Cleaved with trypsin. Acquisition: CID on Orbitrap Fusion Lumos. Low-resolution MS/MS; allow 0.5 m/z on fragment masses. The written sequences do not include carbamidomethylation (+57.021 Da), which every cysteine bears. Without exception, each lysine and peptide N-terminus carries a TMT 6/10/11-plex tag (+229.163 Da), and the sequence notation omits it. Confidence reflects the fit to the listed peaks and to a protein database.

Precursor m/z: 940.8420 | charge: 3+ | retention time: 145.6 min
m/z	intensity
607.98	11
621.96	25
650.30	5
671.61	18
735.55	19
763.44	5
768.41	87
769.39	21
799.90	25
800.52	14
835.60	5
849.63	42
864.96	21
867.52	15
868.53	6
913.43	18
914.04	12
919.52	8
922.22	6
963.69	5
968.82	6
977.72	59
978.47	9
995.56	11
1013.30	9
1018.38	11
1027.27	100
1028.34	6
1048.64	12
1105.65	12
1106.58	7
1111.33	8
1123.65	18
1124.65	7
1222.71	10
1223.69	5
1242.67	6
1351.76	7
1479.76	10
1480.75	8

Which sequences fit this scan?
GYTVLGVEGHVQEVQQVPASQRPL [firm, 99%]

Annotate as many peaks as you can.
b10 2+	621.96
b4	650.30
b11 2+	671.61
b12 2+	735.55
b5	763.44
y7	768.41
y7 isotope	769.39
b13 2+	799.90
b14 2+	849.63
b22 3+	864.96
y8	867.52
y8 isotope	868.53
b15 2+	913.43
b7	919.52
b16 2+	977.72
y9-NH3	978.47
y9	995.56
b17 2+	1027.27
b8	1048.64
b9	1105.65
b19 2+	1111.33
y10	1123.65
y10 isotope	1124.65
y11	1222.71
y11 isotope	1223.69
b10	1242.67
y12	1351.76
y13	1479.76
y13 isotope	1480.75

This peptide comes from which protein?
Fatty acid synthase (Fasn, P12785), residues 469 to 492.

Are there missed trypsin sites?
No.

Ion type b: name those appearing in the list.
b4, b5, b7, b8, b9, b10, b11, b12, b13, b14, b15, b16, b17, b19 and b22.

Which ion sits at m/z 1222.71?
The ion at m/z 1222.71 is y11, corresponding to the last 11 residues (VQQVPASQRPL), charge 1+.